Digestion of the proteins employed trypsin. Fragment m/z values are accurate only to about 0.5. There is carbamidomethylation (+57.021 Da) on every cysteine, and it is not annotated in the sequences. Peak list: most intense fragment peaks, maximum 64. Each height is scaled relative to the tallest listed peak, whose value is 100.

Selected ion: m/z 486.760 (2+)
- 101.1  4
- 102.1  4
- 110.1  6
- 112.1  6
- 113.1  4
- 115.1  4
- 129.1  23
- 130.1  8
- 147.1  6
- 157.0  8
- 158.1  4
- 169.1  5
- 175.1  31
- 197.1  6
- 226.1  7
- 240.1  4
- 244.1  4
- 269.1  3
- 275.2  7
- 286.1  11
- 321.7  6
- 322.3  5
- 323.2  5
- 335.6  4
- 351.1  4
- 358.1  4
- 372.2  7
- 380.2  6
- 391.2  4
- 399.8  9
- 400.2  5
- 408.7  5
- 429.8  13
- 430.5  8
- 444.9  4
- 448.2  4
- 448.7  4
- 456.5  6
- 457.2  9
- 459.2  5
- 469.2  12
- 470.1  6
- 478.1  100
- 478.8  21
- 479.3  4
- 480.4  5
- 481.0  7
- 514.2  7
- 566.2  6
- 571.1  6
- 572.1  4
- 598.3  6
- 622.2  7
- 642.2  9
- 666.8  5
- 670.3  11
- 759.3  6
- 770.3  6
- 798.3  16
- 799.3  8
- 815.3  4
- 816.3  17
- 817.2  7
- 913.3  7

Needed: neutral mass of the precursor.
971.505 Da [(m/z − 1.00728) × 2].

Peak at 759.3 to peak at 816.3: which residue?
It works out to 57.0, which fits glycine (G) (residue mass 57.0).

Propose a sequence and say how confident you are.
{"RGHYGVQR": 0.99}

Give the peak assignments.
- y1, 175.1
- y4, 459.2
- y5, 622.2
- y6, 759.3
- y6^2, 380.2
- y7, 816.3
- b3, 351.1
- b4, 514.2
- b5, 571.1
- b6, 670.3
- b7, 798.3
- b7^2, 399.8
- y1-H2O, 157.0
- b2-NH3, 197.1
- a1, 129.1
- a6, 642.2
- a7, 770.3
- y2-NH3 or b5^2, 286.1
- prec-H2O^2, 478.1
- Imm-H, 110.1
- y7 13C, 817.2

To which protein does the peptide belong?
Insulin-like growth factor-binding protein 7 (IGFBP7, Q16270), residues 198 to 205.